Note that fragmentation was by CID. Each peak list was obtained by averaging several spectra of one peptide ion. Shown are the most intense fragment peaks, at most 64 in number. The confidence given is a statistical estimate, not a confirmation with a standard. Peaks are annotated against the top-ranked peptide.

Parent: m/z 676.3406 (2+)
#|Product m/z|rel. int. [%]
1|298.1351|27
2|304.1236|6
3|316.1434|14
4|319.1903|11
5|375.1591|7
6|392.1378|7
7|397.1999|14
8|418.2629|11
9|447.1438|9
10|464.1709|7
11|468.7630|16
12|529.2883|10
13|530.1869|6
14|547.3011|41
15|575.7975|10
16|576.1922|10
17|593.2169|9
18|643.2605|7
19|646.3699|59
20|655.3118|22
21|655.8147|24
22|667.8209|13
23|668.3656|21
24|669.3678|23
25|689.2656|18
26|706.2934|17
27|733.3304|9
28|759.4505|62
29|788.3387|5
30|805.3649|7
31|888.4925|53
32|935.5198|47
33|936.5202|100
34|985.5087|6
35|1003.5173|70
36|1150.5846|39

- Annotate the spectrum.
  y9+: 1003.5173
y7+: 759.4505
y6+: 646.3699
y8+: 888.4925
y5+: 547.3011
y10+: 1150.5846
b6-NH3+: 689.2656
b6+: 706.2934
precursor-NH3++: 667.8209
y4+: 418.2629
y3+: 319.1903
y5-H2O+: 529.2883
y10++: 575.7975
b5-NH3+: 576.1922
b4-NH3+: 447.1438
b5+: 593.2169
b7+: 805.3649
b4+: 464.1709
internal-FDE: 392.1378
y9-H2O+: 985.5087
b7-NH3+: 788.3387

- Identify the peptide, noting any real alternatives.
  SNFDELVEVATK
Confidence: high, 99%

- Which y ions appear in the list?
  y3, y4, y5, y6, y7, y8, y9 and y10.

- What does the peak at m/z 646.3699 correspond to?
  m/z 646.3699 is due to y6+, that is, the last 6 residues (VEVATK), charge 1+.

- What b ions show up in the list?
  b4, b5, b6 and b7.